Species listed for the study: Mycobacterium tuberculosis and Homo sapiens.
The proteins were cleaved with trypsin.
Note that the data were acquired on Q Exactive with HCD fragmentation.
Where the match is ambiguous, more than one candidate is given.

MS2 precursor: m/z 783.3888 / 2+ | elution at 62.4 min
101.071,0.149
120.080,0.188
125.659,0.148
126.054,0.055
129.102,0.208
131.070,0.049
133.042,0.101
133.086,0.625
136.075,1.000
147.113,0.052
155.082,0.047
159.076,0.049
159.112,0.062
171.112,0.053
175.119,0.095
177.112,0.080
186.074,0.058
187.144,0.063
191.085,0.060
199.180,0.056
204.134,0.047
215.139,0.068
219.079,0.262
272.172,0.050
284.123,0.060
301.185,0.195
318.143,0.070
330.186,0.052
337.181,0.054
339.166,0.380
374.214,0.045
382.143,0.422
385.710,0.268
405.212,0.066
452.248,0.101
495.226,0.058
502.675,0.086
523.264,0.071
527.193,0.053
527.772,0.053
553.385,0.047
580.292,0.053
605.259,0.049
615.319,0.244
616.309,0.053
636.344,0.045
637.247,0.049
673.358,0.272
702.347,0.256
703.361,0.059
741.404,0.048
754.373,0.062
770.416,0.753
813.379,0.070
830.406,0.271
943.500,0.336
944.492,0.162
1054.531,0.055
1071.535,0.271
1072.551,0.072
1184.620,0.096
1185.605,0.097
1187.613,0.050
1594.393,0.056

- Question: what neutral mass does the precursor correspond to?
  1564.763 Da, calculated as (m/z − 1.00728) × 2.

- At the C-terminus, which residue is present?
  R = arginine.

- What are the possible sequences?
  M(ox)AYLQIQSPAGQSR (prob. 99%)

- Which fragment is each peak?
  101.071 is Q immonium | 136.075 is Y immonium | 155.082 is b2-CH4SO+ | 175.119 is y1+ | 191.085 is a2+ | 219.079 is b2+ | 318.143 is b3-CH4SO+ | 382.143 is b3+ | 405.212 is YLQ internal | 495.226 is b4+ | 527.772 is y10-NH3++ | 615.319 is y6+ | 702.347 is y7+ | 813.379 is y8-NH3+ | 830.406 is y8+ | 943.500 is y9+ | 1054.531 is y10-NH3+ | 1071.535 is y10+ | 1184.620 is y11+

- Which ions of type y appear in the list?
  y1, y6, y7, y8, y9, y10 and y11.

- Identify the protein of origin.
  Cathepsin G (CTSG, P08311, Homo sapiens), residues 35 to 48.

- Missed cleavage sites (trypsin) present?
  Zero missed sites.